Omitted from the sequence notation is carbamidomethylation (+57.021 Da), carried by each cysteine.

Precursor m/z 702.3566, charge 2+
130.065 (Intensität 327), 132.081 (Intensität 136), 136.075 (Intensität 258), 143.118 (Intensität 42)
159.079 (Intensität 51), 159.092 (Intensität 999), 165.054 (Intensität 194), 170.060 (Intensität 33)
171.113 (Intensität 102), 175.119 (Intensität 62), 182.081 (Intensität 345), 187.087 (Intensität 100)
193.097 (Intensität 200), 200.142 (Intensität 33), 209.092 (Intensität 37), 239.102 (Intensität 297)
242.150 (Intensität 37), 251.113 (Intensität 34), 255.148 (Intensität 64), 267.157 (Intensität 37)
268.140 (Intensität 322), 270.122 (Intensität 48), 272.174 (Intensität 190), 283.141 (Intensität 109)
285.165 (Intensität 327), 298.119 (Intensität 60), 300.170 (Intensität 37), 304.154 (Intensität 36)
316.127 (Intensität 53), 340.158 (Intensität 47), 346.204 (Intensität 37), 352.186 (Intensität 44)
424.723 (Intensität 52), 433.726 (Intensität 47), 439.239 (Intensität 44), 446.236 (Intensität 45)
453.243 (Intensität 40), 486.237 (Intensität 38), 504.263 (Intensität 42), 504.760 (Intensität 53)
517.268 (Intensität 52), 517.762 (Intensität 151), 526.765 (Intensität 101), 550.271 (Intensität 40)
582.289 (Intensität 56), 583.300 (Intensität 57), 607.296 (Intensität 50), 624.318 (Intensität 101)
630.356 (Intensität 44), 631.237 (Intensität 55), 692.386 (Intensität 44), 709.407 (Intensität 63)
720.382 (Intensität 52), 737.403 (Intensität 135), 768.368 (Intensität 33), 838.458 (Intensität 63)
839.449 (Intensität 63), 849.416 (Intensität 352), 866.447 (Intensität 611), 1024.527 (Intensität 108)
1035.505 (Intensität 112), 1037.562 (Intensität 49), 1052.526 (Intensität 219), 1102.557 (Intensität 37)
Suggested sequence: WLGTPIEEM[Oxidation]RR
Certainty: 90%
Modifications: oxidation on M9
Formula: C61H98N18O18S
Calculated monoisotopic mass: 1402.7027 Da
Protein: Poly(ADP-ribose) glycohydrolase (PARG, Q86W56)
Protein positions: 453-463
Organism: Homo sapiens
Assigned peaks:
  159.09 imm. W
  175.12 y1
  272.17 a2
  300.17 b2
  607.30 y4
  849.42 y6

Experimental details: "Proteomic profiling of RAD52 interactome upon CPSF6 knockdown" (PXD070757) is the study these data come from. organism=Homo sapiens. Conditions of this sample: strain: HEK293T; material: cells; genotype: control shRNA; extract: anti-FLAG immunoprecipitation. Digested with trypsin. These are HCD spectra acquired on Q Exactive.